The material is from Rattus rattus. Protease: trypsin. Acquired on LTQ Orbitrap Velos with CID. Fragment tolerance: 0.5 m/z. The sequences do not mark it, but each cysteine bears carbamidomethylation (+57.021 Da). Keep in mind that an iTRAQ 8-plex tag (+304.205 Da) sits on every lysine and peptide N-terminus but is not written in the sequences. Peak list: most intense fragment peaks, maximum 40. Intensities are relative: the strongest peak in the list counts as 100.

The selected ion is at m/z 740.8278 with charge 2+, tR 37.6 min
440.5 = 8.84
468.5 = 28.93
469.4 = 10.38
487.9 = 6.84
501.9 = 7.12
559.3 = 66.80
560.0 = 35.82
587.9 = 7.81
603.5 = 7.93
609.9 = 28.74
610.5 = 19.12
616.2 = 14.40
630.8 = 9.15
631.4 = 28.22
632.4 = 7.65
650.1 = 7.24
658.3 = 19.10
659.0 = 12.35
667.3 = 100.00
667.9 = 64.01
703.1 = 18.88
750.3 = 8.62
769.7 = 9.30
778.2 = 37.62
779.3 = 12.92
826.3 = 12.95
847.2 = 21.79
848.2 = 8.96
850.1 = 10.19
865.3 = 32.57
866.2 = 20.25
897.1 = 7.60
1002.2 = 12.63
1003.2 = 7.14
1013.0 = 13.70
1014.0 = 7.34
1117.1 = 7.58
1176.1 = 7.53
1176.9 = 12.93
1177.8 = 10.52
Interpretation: YYFSHDTDE (99%)
Calculated monoisotopic mass: 1479.6461 Da
Explained intensity: 59%
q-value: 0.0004
Observed mass: 1479.641 Da
Order taken from the database: none
Explained peaks: 559.3 b6++, 609.9 b7++, 616.2 y5+, 631.4 b2+, 632.4 b2+ 13C, 667.3 b8++, 703.1 y6+, 750.3 a3+, 778.2 b3+, 779.3 b3+ 13C, 847.2 b4-H2O+, 848.2 b4-H2O+ 13C, 850.1 y7+, 865.3 b4+, 866.2 b4+ 13C, 1002.2 b5+, 1003.2 b5+ 13C, 1013.0 y8+, 1014.0 y8+ 13C